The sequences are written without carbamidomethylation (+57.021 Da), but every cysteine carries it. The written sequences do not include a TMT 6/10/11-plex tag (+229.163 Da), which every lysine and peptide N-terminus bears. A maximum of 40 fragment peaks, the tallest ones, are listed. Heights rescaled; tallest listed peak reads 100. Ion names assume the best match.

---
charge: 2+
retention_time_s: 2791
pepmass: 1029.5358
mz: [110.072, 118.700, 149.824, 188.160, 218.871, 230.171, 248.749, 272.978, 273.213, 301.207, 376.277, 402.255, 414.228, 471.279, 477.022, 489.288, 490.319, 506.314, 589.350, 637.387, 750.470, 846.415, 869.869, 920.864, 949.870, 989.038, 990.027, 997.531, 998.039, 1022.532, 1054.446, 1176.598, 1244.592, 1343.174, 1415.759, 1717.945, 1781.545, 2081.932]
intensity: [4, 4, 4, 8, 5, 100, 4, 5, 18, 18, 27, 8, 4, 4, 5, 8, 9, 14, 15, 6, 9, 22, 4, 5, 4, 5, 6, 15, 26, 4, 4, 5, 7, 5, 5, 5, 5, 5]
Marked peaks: 376.277: y1+, 490.319: y2+, 637.387: y3+, 750.470: y4+, 301.207: b1+, 402.255: b2+, 489.288: b3+, 846.415: b7+, 471.279: b3-H2O+, 1244.592: b11-CH4SO+, 273.213: a1+, 997.531: parent-CH4SO++, 230.171: cleaved tag, 998.039: parent-CH4SO++ isotope
ID: ATSQGGDLM(+15.99)SDLFNK - 0.99
Modifications: oxidation on M9
Elemental formula: C82[13C]8H146N20[15N]2O30S
Matched intensity: 67%
Cleavages seen: 8 of 14
Protein's organism: Mus musculus
Measured neutral mass: 2057.057 Da
Residues whose order the peaks leave open: Q4-D7, L8-D11

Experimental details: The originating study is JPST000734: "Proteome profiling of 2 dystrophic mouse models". Material from Mus musculus was analysed. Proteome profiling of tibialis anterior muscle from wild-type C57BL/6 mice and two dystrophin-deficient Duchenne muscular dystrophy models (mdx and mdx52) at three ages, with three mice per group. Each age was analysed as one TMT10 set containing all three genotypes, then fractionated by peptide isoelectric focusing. The peptides result from digestion with trypsin. The peptide ions were fragmented by HCD; the mass spectrometer was Q Exactive.